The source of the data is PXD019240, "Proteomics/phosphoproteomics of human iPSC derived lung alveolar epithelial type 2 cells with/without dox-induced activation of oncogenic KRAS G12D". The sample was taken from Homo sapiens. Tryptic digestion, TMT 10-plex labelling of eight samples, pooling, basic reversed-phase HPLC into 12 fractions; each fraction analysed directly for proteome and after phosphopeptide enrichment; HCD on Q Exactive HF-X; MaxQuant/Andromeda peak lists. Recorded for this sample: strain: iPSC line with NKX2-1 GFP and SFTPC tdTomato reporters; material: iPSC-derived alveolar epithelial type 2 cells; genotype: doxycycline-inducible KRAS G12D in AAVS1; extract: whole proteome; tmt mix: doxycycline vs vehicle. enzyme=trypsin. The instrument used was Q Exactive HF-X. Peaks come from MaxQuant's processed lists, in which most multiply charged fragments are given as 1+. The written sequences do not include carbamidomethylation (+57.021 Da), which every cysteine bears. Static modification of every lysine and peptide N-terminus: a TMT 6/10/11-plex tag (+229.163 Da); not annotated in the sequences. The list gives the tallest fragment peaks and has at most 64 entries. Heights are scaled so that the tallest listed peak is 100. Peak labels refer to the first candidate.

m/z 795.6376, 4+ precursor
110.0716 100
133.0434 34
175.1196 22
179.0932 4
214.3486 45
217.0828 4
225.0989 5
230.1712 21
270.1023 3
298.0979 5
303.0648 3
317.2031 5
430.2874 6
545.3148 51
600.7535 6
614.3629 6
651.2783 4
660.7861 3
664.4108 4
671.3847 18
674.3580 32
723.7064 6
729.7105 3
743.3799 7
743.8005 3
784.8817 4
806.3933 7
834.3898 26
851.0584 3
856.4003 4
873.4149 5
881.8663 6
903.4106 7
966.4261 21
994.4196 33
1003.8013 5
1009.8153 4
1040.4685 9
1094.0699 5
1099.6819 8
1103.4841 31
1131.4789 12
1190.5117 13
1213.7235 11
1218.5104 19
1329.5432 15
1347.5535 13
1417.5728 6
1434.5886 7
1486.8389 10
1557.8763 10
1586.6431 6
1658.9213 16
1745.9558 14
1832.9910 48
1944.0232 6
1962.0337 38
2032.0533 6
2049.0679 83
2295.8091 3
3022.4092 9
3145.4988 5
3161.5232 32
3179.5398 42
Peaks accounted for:
- 175.1196: y1 +R
- 614.3629: y5
- 671.3847: y6 +G
- 1099.6819: y8 +AK
- 1213.7235: y9 +N
- 1486.8389: y11 +CL
- 1557.8763: y12 +A
- 1658.9213: y13 +T
- 1745.9558: y14 +S
- 1832.9910: y15 +S
- 1962.0337: y16 +E
- 2049.0679: y17 +S
- 317.2031: b1 +S
- 430.2874: b2 +L
- 545.3148: b3 +D
- 674.3580: b4 +E
- 834.3898: b5 +C
- 994.4196: b6 +C
- 1131.4789: b7 +H
- 1218.5104: b8 +S
- 1347.5535: b9 +E
- 1434.5886: b10 +S
- 1944.0232: y16-H2O
- 2032.0533: y17-NH3
- 600.7535: b8-H2O^2
- 1329.5432: b9-H2O
- 806.3933: a5
- 966.4261: a6
- 1103.4841: a7
- 1190.5117: a8
- 3179.5398: prec
- 217.0828: SE internal
- 225.0989: HS internal
- 270.1023: CH-CO internal
- 298.0979: CH internal
- 110.0716: imm. H
- 133.0434: imm. C(cam)
- 230.1712: whole tag
First choice: SLDECCHSESSTACLNAKGPQLTR
Match probability: 99%
Mods: only the fixed ones
Elemental formula: C123[13C]8H217N37[15N]2O46S3
Theoretical neutral mass: 3178.5211 Da
Explained intensity: 80%
Protein match: Vitamin D-binding protein (GC, Q3MHN5)
Protein positions: 370-393
Species: Bos taurus
Observed mass: 3178.521 Da